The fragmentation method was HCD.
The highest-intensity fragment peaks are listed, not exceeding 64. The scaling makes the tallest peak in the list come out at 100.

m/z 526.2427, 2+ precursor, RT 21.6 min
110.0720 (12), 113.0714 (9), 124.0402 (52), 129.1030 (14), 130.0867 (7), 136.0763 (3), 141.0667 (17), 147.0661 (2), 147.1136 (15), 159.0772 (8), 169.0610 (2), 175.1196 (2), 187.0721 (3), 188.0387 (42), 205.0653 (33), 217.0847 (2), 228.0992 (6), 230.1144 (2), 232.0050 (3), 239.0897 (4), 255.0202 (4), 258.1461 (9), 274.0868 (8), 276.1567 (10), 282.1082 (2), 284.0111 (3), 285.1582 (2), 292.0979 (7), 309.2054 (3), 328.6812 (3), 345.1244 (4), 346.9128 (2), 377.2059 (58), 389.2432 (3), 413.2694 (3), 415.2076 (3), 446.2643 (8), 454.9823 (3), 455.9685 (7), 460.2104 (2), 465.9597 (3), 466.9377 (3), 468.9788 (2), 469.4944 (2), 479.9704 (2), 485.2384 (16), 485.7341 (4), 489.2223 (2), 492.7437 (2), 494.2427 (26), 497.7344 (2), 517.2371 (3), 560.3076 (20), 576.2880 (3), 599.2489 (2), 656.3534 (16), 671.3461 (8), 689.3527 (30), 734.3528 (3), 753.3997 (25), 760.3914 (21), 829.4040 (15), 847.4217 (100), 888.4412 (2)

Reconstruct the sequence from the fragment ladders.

The precursor at m/z 526.2427, charge 2+, has a neutral mass of 1050.471 Da.

y series read C-terminus first; origin at water plus a proton (19.018):
y1 147.1136: +128.0958 = K
y2 276.1567: +129.0431 = E
y3 389.2432: +113.0865 = L/I
y4 446.2643: +57.0211 = G
y5 560.3076: +114.0433 = N
y6 689.3527: +129.0451 = E
y7 760.3914: +71.0387 = A
y8 847.4217: +87.0303 = S
Last y -> MH+ (whole peptide): 204.06 = a gap, perhaps G + M(+15.99)

From the N-terminus, the b series, with one proton (1.007) as its origin:
b2 205.0653: +204.0580 = a gap, perhaps G + M(+15.99)
b3 292.0979: +87.0326 = S

These steps get as far as (204.0580 Da)SAENGLEK, leaving the gaps open. Mass does not tell L from I, so L stands for either.

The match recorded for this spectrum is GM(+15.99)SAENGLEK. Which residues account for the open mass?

GM(+15.99) weighs 204.057, for the gap of 204.0580.
Calculated mass 1050.465 Da; observed 1050.471 Da.

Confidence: 99%
Identified fragments:
129.1030	y1-H2O
130.0867	y1-NH3
141.0667	b2-CH4SO
147.1136	y1
159.0772	internal SA
205.0653	b2
228.0992	b3-CH4SO
258.1461	y2-H2O
274.0868	b3-H2O
276.1567	y2
285.1582	internal NGL
292.0979	b3
345.1244	b4-H2O
389.2432	y3
415.2076	y8-H2O(2+)
446.2643	y4
489.2223	y9-NH3(2+)
494.2427	precursor-CH4SO(2+)
497.7344	y9(2+)
517.2371	precursor-H2O(2+)
560.3076	y5
599.2489	b7-CH4SO
671.3461	y6-H2O
689.3527	y6
760.3914	y7
829.4040	y8-H2O
847.4217	y8